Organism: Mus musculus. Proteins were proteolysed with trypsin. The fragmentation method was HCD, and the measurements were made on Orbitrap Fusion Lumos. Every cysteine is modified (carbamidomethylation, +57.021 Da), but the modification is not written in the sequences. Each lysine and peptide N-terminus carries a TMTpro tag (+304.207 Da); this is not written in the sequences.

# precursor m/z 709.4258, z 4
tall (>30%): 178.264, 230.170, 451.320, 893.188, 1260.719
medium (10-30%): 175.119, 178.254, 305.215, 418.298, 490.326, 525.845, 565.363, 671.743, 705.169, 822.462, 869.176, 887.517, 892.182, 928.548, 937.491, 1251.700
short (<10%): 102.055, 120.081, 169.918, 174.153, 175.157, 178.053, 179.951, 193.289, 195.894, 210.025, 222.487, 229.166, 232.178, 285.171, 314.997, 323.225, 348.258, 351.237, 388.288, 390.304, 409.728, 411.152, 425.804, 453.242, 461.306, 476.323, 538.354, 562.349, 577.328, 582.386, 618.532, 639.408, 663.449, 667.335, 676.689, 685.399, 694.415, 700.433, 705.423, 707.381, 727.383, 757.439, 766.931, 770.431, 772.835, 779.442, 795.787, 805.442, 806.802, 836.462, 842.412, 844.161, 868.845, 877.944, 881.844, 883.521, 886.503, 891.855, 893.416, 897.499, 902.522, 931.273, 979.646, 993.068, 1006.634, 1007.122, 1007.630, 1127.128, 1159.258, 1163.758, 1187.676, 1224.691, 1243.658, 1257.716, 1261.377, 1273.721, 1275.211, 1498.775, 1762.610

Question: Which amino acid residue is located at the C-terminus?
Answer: K, that is, lysine.

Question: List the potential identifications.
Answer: {"LKEAINTSKDQENK": "99%"}

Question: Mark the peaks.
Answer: 102.055 is immonium E; 305.215 is cleaved tag; 390.304 is a_1; 418.298 is b_1; 425.804 is b_2++; 451.320 is y_1; 490.326 is b_3++; 525.845 is b_4++; 565.363 is y_2; 582.386 is b_5++; 639.408 is b_6++; 671.743 is b_10+++; 685.399 is y_6++; 705.169 is precursor-NH3++++; 705.423 is precursor-NH3++++ iso1; 757.439 is b_12+++; 770.431 is y_8-H2O++; 779.442 is y_8++; 805.442 is y_4-NH3; 822.462 is y_4; 836.462 is y_9++; 937.491 is y_5; 979.646 is b_3; 1007.122 is b_10++; 1007.630 is b_10++ iso1; 1163.758 is b_5